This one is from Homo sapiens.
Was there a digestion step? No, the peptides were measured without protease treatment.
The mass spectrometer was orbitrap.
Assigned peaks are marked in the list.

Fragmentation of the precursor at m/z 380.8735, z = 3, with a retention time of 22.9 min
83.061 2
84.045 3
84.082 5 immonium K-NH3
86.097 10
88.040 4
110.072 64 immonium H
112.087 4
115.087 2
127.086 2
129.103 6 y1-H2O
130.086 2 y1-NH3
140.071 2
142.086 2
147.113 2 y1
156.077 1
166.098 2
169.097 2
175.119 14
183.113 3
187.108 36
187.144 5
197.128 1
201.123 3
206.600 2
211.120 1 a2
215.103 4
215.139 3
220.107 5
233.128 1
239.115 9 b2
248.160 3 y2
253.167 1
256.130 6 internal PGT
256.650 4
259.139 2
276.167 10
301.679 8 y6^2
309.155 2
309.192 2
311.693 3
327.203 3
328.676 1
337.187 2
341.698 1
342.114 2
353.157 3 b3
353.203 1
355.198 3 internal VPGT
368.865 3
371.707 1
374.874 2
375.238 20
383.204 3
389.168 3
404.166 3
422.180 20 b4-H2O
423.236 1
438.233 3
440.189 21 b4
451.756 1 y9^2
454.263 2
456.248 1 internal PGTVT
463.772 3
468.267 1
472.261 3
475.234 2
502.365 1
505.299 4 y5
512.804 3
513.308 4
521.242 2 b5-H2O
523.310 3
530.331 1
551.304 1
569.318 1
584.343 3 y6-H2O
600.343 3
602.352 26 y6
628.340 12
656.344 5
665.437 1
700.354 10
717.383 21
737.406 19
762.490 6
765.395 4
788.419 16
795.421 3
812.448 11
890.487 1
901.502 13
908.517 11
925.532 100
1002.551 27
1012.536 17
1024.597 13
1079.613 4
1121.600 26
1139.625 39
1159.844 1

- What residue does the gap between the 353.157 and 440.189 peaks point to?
  Gap of 87.032 observed, consistent with residue mass 87.032 for serine (S).

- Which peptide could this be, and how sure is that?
  HTNSVPGTVTK (99%)

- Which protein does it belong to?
  Phosphatidylinositol 4-phosphate 3-kinase C2 domain-containing subunit alpha (PIK3C2A, O00443), residues 816 to 826.